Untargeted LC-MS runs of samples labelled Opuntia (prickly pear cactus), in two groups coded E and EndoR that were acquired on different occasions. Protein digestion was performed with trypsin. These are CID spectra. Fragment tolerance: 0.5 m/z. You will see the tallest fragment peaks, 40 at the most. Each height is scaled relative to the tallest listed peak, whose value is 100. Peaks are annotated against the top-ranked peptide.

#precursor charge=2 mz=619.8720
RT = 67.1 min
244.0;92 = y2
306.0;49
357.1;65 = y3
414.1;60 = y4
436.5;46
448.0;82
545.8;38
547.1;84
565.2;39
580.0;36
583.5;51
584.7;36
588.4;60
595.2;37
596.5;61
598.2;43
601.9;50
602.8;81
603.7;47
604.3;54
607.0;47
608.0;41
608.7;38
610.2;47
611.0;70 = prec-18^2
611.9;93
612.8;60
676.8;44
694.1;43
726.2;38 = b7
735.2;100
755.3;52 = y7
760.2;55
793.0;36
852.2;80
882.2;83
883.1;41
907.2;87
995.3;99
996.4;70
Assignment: LADALELVGIPK - 90%
Molecular formula: C57H99N13O17
Theoretical neutral mass: 1237.7282 Da
Intensity explained: 16%
Measured neutral mass: 1237.729 Da
Order taken from the database: L1-L5, E6-L7, P11-K12